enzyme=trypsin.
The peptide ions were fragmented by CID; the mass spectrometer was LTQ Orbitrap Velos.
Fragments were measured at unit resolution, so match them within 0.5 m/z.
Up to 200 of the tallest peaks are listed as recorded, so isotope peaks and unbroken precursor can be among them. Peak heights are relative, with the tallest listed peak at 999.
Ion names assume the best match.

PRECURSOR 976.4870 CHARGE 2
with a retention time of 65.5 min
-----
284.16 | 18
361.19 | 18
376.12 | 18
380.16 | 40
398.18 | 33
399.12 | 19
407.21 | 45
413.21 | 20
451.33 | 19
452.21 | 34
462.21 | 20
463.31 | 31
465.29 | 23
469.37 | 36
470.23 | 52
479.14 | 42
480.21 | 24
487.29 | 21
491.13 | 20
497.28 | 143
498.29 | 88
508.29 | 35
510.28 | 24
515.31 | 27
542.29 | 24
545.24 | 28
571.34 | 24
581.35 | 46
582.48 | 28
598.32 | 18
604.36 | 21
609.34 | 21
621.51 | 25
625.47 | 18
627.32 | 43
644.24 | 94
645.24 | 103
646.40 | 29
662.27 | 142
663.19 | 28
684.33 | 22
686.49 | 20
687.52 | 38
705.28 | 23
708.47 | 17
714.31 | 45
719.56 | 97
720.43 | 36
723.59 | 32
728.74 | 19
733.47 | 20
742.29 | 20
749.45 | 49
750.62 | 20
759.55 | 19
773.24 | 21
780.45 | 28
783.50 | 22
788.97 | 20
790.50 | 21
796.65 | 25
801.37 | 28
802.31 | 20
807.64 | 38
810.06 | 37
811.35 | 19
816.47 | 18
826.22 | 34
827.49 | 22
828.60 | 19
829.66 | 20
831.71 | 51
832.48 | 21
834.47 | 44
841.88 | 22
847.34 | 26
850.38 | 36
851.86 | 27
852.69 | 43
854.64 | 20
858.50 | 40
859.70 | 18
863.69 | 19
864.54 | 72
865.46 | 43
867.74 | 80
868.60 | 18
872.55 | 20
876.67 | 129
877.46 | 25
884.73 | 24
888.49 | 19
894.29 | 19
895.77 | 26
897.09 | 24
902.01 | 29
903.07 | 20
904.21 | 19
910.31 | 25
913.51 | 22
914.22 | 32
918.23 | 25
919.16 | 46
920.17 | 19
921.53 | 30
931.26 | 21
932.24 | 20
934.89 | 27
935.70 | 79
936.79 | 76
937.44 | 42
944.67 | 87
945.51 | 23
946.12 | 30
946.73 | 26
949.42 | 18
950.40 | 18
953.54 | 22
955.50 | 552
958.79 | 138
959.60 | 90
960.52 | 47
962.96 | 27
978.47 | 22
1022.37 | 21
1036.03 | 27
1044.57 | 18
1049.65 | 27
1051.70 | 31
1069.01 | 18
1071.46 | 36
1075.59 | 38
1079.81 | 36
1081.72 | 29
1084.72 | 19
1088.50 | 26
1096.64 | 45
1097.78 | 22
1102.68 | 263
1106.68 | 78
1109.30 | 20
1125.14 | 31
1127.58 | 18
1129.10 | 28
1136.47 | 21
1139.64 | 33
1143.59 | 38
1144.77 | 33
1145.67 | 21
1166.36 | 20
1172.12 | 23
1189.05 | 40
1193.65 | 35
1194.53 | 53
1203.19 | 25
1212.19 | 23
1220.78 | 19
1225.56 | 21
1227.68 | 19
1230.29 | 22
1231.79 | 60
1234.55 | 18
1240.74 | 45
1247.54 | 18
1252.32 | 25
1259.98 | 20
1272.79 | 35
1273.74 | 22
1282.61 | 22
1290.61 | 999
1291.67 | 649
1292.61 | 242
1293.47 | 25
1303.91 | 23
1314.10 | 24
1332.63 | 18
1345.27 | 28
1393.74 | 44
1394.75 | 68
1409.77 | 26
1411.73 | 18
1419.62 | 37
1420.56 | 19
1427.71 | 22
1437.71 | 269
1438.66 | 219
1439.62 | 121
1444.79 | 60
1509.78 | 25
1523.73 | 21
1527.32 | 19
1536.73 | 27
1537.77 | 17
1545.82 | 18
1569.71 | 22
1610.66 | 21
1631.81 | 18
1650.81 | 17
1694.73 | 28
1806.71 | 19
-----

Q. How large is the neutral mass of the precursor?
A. 1950.959 Da, calculated as (m/z − 1.00728) × 2.

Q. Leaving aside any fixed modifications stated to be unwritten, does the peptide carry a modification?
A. Yes. To be listed: oxidation on M6.

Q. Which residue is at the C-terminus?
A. Residue: lysine (K).

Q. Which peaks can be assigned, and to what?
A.
1290.61 → y11
1291.67 → y11+i
1437.71 → y12
1438.66 → y12+i
497.28 → b5-H2O
662.27 → b6
876.67 → y15^2
645.24 → b6-NH3
719.56 → y12^2
644.24 → b6-H2O
867.74 → y15-H2O^2
1106.68 → y9
864.54 → y7
749.45 → y6
407.21 → y3
865.46 → y7+i
1071.46 → b10-NH3
1272.79 → y11-H2O
1193.65 → y10
508.29 → y4
398.18 → b4-H2O
646.40 → b6-NH3+i
663.19 → b6+i
515.31 → b5
1536.73 → y13
1088.50 → b10
621.51 → y5
1427.71 → b13-NH3
604.36 → y5-NH3
487.29 → a5
750.62 → y6+i
742.29 → b7-NH3
1537.77 → y13+i

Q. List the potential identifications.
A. EATNVM[Oxidation]PSEIDQITFLK
Probability correct: 99%
Other possibilities: none

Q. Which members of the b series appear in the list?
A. b5, b6 and b10.

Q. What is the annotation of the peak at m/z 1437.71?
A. m/z 1437.71 corresponds to y12, i.e. the last 12 residues (MPSEIDQITFLK), charge 1+.

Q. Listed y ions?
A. y3, y4, y5, y6, y7, y9, y10, y11, y12, y13 and y15.